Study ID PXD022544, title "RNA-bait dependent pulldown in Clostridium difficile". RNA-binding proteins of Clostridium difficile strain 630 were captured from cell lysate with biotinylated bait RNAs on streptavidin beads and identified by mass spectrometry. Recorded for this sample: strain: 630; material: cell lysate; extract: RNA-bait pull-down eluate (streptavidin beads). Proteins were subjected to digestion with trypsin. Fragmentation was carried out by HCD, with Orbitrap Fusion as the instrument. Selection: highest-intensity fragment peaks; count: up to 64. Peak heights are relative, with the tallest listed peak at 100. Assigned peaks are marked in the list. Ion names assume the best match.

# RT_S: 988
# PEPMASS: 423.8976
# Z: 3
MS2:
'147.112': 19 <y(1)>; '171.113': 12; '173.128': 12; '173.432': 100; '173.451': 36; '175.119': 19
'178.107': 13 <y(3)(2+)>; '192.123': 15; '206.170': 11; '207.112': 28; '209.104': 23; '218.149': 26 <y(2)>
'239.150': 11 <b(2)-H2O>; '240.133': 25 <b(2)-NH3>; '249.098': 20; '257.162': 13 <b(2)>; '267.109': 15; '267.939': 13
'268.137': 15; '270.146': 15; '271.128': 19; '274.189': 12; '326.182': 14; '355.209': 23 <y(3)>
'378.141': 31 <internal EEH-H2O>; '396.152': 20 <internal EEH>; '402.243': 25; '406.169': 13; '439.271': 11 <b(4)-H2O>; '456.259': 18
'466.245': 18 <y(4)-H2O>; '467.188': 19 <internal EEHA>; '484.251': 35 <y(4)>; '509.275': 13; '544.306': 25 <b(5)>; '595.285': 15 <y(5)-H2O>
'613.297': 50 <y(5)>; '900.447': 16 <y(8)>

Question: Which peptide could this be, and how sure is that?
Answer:
#1 KQISSLEEHAK (secure)

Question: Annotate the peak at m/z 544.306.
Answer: Ion b(5) is the peak at m/z 544.306: the first 5 residues (KQISS), charge 1+.

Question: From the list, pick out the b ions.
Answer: b2 and b5.